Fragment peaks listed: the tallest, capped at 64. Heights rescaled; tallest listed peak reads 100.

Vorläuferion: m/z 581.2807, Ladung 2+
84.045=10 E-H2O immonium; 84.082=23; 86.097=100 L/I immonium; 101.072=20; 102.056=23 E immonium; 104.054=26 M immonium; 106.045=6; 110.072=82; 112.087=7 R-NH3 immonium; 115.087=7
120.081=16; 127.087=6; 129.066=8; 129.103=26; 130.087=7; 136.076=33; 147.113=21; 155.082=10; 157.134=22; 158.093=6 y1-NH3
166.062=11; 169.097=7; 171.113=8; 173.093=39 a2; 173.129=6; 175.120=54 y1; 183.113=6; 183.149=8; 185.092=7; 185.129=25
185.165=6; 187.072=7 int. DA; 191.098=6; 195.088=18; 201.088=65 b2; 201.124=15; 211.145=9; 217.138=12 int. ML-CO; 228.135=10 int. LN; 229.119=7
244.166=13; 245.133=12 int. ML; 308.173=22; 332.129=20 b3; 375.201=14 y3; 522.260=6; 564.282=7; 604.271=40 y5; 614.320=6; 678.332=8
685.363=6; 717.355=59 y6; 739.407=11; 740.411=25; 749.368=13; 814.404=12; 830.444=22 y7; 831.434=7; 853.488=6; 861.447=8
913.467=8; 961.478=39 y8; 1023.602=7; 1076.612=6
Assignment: AEMLLNDAER (almost certain)
Mods: none | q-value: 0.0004 | Protein: protein-glutamate O-methyltransferase (cheR, A0ABY3YYG0) | Protein positions: 250-259 | Organism: Streptomyces rimosus | Measured neutral mass: 1160.547 Da | Residues the ladder does not order: A1-E2, N6-D7, A8-E9

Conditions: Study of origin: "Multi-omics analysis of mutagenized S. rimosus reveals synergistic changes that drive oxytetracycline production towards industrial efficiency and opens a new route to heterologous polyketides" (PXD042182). Species of origin: Streptomyces rimosus subsp. rimosus. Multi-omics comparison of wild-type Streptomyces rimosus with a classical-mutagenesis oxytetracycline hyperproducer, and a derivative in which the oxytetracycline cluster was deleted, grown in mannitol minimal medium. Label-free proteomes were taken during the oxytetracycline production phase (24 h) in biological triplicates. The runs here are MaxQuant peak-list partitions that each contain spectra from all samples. Conditions of this sample: material: cells. Digest: trypsin. Which instrument? Q Exactive HF. Charge deconvolution was applied to those fragments whose charge was readable.